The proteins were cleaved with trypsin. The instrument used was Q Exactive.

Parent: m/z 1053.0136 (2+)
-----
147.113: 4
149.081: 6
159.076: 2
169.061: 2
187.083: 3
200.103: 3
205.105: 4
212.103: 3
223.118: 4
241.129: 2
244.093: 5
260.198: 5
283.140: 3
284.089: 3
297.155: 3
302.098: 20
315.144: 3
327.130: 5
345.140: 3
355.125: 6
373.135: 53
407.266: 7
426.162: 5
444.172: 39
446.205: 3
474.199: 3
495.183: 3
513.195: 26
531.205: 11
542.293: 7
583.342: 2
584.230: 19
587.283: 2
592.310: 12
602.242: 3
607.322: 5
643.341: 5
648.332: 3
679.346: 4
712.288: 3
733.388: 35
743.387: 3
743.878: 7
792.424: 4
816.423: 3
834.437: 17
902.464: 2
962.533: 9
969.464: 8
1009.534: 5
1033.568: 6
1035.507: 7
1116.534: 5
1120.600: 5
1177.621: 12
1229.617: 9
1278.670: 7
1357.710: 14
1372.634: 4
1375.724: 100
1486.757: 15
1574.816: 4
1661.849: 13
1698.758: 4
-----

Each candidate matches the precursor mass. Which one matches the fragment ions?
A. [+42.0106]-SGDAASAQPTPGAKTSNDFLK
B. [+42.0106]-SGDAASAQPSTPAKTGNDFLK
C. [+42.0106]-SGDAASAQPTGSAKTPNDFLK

Final answer: C, [+42.0106]-SGDAASAQPTGSAKTPNDFLK. Matched b and y ions stand at 15 for A, 14 for B and 21 for C.

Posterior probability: 0.99
Marked peaks:
- y1, 147.113
- a2, 159.076
- b2-H2O, 169.061
- internal AQ, 200.103
- internal PN, 212.103
- internal GDA, 244.093
- y2, 260.198
- b3-H2O, 284.089
- internal AQP, 297.155
- b3, 302.098
- internal PND, 327.130
- a4, 345.140
- b4-H2O, 355.125
- b4, 373.135
- y3, 407.266
- b5-H2O, 426.162
- b5, 444.172
- internal PNDF, 474.199
- b6-H2O, 513.195
- b6, 531.205
- internal PTGSAK, 542.293
- b7-H2O, 584.230
- internal PNDFL, 587.283
- b7, 602.242
- b8-H2O, 712.288
- y6, 733.388
- y14-H2O 2+, 743.387
- y14-NH3 2+, 743.878
- y7-H2O, 816.423
- y7, 834.437
- y18 2+, 902.464
- y8, 962.533
- y9, 1033.568
- y10, 1120.600
- y11, 1177.621
- y12, 1278.670
- y13-H2O, 1357.710
- b15, 1372.634
- y13, 1375.724
- y14-NH3, 1486.757
- y15, 1574.816
- y16, 1661.849
- b18, 1698.758